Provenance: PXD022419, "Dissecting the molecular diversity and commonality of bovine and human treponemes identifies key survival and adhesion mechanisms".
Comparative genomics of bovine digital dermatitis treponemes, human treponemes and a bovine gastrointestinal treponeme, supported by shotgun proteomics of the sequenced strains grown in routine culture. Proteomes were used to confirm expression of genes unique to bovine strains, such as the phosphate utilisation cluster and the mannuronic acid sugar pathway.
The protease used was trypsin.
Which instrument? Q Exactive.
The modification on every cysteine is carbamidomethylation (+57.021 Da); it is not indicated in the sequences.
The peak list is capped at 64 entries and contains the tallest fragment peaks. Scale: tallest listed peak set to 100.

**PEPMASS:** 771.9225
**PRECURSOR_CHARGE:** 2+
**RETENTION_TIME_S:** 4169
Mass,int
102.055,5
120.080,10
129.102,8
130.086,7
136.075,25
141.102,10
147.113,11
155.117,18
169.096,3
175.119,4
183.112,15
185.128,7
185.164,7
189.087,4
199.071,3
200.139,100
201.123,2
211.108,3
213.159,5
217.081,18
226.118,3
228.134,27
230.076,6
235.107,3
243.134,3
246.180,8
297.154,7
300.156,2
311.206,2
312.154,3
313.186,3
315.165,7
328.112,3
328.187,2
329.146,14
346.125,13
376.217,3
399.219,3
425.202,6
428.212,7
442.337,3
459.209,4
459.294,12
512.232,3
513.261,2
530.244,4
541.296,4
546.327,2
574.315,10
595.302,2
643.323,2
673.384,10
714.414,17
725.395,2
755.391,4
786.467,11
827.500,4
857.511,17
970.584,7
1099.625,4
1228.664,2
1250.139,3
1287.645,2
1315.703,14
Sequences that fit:
1) NISEELALVDNVVK - confident
Calculated mass: 1541.8301 Da; Mass error: +0.2 ppm; Matched intensity: 73%; Bonds covered: 11 of 13; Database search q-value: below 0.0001; Source protein: SSD domain-containing protein (HMPREF9195_01202, A0AA87NQB9); Location: 84-97; Neutral mass: 1541.830 Da; Order taken from the database: N1-I2, N11-V12
Peaks accounted for: imm(E) 102.055 | y1-H2O 129.102 | y1-NH3 130.086 | y1 147.113 | internal IS-H2O 183.112 | internal LA 185.128 | internal LV-CO 185.164 | internal SE-CO 189.087 | internal SE-H2O 199.071 | a2 200.139 | internal IS 201.123 | b2-NH3 211.108 | internal LV 213.159 | internal SE 217.081 | b2 228.134 | internal DN 230.076 | internal EL 243.134 | y2 246.180 | b3-H2O 297.154 | internal NVV 313.186 | b3 315.165 | internal SEE-H2O 328.112 | internal LVD 328.187 | internal VDN 329.146 | internal SEE 346.125 | internal ALVD 399.219 | internal VDNV 428.212 | internal ISEE 459.209 | y4 459.294 | y5 574.315 | y6 673.384 | y7 786.467 | y8 857.511 | y9 970.584 | y10 1099.625 | y11 1228.664 | y12 1315.703